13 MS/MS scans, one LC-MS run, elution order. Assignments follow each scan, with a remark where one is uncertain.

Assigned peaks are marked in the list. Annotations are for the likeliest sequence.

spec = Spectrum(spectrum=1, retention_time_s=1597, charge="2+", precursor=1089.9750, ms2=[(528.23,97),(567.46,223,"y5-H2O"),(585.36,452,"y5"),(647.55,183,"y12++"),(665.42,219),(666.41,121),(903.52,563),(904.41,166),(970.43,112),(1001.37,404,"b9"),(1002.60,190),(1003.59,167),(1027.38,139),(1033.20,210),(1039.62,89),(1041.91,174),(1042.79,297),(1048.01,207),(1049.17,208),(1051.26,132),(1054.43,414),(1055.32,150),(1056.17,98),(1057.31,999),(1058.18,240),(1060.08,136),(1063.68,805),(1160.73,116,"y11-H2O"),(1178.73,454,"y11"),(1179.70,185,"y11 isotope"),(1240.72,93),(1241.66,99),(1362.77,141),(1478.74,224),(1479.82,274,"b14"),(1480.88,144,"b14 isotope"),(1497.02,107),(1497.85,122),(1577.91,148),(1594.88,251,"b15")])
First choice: MVLENFGGDGHARGDSVSHR plus a calcium ion in place of two protons (+37.947 Da), site not determined
How sure: possible

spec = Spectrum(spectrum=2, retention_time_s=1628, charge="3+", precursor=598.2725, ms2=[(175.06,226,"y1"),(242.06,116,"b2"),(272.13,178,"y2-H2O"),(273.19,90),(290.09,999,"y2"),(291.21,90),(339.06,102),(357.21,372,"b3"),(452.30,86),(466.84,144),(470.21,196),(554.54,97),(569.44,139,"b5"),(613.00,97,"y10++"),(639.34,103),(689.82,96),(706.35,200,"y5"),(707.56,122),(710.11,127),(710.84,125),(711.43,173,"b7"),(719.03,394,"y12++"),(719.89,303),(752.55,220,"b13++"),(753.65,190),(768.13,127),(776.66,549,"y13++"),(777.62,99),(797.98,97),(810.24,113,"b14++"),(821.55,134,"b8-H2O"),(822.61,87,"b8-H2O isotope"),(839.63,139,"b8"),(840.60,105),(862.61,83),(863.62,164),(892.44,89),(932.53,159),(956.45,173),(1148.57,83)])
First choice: IKDPDAAKPEDWDDR, carrying a sodium ion in place of a proton (+21.982 Da) at an undetermined site
How sure: probable

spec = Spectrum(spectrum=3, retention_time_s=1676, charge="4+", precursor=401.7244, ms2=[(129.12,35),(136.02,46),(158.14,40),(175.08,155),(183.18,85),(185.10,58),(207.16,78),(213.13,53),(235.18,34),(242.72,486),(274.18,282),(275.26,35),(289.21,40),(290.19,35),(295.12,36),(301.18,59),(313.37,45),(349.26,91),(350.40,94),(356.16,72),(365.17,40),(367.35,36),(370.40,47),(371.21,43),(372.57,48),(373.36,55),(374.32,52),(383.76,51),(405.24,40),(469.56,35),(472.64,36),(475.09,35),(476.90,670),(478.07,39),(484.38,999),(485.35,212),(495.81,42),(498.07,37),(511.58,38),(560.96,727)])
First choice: none found

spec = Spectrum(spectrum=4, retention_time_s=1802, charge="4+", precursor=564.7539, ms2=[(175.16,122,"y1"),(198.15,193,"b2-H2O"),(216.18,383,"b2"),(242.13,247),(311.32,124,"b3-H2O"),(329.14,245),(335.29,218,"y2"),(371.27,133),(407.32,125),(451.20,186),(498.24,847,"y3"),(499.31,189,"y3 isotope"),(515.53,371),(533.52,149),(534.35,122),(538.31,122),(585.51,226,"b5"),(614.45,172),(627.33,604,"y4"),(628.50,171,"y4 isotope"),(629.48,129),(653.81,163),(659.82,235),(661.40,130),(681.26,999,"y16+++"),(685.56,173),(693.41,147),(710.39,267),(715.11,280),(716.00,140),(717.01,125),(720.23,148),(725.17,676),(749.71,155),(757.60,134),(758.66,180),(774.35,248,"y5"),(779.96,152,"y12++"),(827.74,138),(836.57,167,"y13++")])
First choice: SKIQKLESDVSTQM[Oxidation]EYC[Carbamidomethyl]R and a calcium ion in place of two protons (+37.947 Da), position not fixed by the fragments
How sure: probable

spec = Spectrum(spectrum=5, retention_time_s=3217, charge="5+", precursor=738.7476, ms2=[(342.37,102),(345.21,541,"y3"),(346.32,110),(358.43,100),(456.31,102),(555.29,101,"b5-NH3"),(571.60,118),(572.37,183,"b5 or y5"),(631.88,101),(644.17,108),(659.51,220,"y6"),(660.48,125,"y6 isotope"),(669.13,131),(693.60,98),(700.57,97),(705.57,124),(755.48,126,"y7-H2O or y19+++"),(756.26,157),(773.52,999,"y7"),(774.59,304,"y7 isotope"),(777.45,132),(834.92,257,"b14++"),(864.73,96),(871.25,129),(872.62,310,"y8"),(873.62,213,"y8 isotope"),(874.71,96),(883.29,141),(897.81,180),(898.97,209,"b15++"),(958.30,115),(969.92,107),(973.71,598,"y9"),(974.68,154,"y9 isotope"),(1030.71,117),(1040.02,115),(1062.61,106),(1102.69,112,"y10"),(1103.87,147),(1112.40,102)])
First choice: DNENVVNEYSSHLEKHQLYIHETVNSNIPTK with a calcium ion in place of two protons (+37.947 Da); the site is not settled
How sure: possible

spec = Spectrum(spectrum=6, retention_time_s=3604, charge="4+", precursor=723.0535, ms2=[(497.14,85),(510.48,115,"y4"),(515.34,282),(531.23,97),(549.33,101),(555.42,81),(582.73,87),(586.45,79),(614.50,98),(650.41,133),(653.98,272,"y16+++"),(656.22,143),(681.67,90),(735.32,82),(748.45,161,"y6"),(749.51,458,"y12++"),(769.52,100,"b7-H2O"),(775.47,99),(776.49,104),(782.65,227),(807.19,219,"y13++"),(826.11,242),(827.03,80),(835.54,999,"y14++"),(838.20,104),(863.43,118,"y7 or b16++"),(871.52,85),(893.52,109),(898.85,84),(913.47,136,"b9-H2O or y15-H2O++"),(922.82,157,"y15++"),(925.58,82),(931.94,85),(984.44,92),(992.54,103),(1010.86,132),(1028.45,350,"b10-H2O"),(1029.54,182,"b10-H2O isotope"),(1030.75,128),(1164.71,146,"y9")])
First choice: EVVKSEDGSDC[Propionamide]GDADFDWDHTFSTR
How sure: probable

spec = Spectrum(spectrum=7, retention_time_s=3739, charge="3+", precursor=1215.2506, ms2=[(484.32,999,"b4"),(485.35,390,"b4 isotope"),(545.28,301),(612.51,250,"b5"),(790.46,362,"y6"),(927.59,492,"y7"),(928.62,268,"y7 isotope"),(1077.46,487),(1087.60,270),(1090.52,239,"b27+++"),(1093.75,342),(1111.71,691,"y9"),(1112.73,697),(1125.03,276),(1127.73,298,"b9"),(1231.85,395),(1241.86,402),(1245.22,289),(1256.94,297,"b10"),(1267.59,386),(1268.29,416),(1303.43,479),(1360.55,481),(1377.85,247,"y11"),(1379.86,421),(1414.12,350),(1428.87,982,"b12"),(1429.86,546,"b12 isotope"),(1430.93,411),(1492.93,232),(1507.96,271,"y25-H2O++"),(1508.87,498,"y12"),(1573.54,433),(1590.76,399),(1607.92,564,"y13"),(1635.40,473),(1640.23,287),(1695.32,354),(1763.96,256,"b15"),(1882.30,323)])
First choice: LRVDKNSWQEGDTYAC[Propionamide]VVMHEALHNHYTQK
How sure: unlikely

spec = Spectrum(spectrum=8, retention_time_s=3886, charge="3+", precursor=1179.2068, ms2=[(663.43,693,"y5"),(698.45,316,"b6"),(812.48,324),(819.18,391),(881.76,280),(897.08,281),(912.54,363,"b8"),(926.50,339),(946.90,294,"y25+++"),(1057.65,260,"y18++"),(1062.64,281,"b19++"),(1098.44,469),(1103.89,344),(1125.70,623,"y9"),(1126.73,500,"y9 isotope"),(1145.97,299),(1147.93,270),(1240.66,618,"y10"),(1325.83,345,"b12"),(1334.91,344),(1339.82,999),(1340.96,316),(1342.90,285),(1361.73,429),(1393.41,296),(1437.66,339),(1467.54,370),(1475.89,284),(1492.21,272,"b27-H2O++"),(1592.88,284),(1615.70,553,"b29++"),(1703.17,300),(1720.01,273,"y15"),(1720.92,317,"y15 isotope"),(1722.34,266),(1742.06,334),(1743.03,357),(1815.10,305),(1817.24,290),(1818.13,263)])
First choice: SHC[Carbamidomethyl]IAEVDKDAVPENLPPLTADFAEDKEVC[Carbamidomethyl]K + a calcium ion in place of two protons (+37.947 Da) (site open)
How sure: possible

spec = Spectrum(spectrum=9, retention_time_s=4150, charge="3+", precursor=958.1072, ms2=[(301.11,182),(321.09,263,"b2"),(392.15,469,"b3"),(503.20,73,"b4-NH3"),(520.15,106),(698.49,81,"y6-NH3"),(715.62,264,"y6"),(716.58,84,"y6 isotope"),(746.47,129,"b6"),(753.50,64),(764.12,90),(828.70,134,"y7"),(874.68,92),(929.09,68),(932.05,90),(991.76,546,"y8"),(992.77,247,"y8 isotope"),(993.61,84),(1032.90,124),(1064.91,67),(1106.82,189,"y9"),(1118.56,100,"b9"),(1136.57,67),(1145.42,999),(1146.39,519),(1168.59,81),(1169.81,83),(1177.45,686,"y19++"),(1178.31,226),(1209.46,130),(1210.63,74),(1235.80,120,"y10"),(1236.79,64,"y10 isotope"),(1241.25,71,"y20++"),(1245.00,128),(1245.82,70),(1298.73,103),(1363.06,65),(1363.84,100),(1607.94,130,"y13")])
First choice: C[Carbamidomethyl]C[Carbamidomethyl]AKPESERM[Oxidation]PC[Propionamide]TEDYLSLILNR
How sure: likely

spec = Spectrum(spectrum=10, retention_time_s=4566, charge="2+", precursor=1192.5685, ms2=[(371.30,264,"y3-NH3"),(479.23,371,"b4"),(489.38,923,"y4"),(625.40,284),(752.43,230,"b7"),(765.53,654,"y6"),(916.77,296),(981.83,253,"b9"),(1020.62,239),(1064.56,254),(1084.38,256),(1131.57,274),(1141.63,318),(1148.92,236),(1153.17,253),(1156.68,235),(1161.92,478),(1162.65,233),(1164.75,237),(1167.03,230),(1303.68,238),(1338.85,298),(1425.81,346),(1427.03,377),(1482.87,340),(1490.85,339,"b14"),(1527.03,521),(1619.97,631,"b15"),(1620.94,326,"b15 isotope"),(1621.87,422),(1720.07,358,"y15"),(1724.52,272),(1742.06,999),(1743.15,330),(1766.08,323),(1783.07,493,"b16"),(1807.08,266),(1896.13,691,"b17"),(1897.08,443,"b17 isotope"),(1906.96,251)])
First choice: NNVESVSQTSSSTFEYITQLK, carrying a sodium ion in place of a proton (+21.982 Da) at an undetermined site
How sure: possible

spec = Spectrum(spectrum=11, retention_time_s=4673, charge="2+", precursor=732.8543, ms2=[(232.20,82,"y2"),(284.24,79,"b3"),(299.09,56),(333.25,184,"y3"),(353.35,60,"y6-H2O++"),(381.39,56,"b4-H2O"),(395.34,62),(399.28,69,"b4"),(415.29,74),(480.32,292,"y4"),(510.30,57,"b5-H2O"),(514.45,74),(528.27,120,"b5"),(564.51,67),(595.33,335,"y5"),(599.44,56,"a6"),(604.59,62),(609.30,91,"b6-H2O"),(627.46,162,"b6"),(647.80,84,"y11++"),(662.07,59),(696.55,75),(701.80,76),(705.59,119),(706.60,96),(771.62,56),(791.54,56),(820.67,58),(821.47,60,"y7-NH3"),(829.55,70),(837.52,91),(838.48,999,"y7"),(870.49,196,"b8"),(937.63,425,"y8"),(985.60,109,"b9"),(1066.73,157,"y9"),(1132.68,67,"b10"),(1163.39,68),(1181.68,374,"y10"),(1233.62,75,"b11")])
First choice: GLIDEVN[Deamidated]QDFTGR
How sure: likely
Runners-up: GLIDEVNQ[Deamidated]DFTGR (unlikely)
The fragments leave the site open.

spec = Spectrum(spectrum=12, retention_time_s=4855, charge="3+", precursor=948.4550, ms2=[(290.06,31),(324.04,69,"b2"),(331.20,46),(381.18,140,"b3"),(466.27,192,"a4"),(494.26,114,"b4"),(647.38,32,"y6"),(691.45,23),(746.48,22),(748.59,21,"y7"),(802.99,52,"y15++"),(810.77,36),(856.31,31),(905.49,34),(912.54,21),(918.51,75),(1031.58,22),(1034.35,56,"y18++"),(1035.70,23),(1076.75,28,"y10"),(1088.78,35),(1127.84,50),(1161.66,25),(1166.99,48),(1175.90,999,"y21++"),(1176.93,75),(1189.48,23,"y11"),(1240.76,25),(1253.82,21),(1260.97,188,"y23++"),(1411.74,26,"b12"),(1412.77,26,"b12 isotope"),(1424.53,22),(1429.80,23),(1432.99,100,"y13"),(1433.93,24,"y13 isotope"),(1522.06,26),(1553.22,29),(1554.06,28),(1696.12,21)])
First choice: YC[Carbamidomethyl]GIPGEYWLGN[Deamidated]DKISQLTNMGPTK
How sure: likely

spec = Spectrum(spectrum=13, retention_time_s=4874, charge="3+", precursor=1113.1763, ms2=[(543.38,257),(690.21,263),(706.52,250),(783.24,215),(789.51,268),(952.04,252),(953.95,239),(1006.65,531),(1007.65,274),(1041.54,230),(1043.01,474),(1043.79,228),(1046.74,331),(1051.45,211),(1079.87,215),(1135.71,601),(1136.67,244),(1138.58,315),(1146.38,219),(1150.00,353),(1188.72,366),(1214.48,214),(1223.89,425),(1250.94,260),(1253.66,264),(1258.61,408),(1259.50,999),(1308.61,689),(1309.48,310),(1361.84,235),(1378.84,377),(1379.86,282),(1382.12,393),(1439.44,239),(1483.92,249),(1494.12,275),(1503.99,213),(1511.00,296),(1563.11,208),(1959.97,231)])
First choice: unassigned

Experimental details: Species of origin: Ovis aries. Experimental condition: strain: Ile-de-France; material: granulosa cells from preovulatory follicles; fraction: gel band 2. The protein sample was treated with trypsin for digestion. Instrument = LTQ Orbitrap Velos. Fragments were measured at unit resolution, so match them within 0.5 m/z.